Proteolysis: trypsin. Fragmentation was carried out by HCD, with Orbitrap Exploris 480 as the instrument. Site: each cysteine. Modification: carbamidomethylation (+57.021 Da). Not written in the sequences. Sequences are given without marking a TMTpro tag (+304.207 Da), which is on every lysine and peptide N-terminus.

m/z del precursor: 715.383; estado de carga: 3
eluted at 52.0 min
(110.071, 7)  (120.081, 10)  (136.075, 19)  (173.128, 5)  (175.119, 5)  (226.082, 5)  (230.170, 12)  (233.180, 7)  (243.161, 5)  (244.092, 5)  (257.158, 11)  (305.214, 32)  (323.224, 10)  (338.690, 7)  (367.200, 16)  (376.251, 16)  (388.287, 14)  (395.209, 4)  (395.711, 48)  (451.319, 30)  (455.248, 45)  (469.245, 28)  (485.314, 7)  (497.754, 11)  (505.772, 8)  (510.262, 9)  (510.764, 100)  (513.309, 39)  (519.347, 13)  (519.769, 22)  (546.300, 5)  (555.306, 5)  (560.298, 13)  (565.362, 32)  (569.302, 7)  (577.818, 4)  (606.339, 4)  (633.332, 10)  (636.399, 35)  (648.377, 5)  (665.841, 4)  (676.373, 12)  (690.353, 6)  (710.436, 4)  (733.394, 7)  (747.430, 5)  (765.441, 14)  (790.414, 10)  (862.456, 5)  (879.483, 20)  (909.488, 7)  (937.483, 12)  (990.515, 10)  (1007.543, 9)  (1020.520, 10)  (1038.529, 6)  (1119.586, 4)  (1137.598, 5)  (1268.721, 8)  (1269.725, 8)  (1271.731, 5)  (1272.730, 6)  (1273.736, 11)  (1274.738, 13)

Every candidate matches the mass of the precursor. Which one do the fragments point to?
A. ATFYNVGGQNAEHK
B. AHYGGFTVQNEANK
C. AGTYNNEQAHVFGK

Answer B: AHYGGFTVQNEANK. b and y ions matched: 2 for A, 23 for B and 2 for C.

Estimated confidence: confident, 99%
Ions assigned:
- 451.319: y1
- 565.362: y2
- 636.399: y3
- 765.441: y4
- 879.483: y5
- 1007.543: y6
- 376.251: b1
- 513.309: b2
- 257.158: b2++
- 676.373: b3
- 338.690: b3++
- 733.394: b4
- 367.200: b4++
- 790.414: b5
- 395.711: b5++
- 937.483: b6
- 469.245: b6++
- 1038.529: b7
- 519.769: b7++
- 1137.598: b8
- 569.302: b8++
- 633.332: b9++
- 690.353: b10++
- 747.430: y4-H2O
- 862.456: y5-NH3
- 990.515: y6-NH3
- 1020.520: b7-H2O
- 510.764: b7-H2O++
- 1119.586: b8-H2O
- 560.298: b8-H2O++
- 485.314: a2
- 648.377: a3
- 909.488: a6
- 226.082: int. NE-H2O
- 244.092: int. NE
- 110.071: immonium H
- 120.081: immonium F
- 136.075: immonium Y
- 305.214: intact tag